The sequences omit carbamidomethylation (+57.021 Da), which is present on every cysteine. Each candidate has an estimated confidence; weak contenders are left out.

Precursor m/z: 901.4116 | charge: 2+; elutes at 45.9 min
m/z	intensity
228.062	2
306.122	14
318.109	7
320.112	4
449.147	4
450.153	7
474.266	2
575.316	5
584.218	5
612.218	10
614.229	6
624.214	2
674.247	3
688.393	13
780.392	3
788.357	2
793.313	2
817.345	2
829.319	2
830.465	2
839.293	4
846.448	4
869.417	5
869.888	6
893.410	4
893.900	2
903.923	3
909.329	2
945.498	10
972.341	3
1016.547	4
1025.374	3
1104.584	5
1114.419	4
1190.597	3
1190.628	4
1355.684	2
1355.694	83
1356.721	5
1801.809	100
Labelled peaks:
y4	474.266
y5	575.316
y6	688.393
y8	830.465
y9	945.498
y10	1016.547
y12	1190.597
b3	449.147
b4	612.218
b8	972.341
b10	1114.419
b7-CH4SO	793.313
b7-H2O	839.293
b9-H2O	1025.374
a2	306.122
a4	584.218
prec	1801.809
ID: M[Oxidation]WDYSSADAALTDALR
ID confidence: 0.99
Precursor mass error: +5.4 ppm
Share of listed intensity explained: 53%
Backbone bonds with an ion: 8 of 15
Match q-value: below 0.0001
Protein: Glutamate dehydrogenase/leucine dehydrogenase (CCNA_02164, A0A0H3CBC2)

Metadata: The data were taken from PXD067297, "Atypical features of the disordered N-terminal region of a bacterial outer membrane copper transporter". The sample under study is from Caulobacter vibrioides NA1000. Sample details: strain: NA1000; medium: PYE. enzyme=trypsin. The peptides were measured on timsTOF Pro.